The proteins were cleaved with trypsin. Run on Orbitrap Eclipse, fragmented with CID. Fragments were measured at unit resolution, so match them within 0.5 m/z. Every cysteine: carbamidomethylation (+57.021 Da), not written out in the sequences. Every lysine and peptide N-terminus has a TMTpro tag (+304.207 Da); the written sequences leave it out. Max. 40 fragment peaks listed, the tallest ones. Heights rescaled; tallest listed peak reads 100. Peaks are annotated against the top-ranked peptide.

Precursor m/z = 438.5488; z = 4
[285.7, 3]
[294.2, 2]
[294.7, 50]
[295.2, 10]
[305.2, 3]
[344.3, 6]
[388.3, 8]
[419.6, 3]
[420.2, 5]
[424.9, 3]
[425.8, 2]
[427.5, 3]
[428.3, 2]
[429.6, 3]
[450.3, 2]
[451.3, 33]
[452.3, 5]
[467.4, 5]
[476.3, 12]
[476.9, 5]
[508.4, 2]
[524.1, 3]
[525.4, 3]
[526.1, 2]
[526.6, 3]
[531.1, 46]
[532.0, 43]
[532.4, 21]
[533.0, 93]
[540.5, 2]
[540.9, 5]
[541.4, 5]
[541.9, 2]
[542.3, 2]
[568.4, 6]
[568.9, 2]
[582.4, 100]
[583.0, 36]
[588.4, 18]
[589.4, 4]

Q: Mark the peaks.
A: y1 +K at 451.3 | y2 +H at 588.4 | y2++ at 294.7 | b3++ +KLT at 476.3 | b4++ +L at 533.0 | b5++ +V at 582.4 | y1 iso1 at 452.3 | y2 iso1 at 589.4

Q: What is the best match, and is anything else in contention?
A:
#1 KLTLVHK - 99%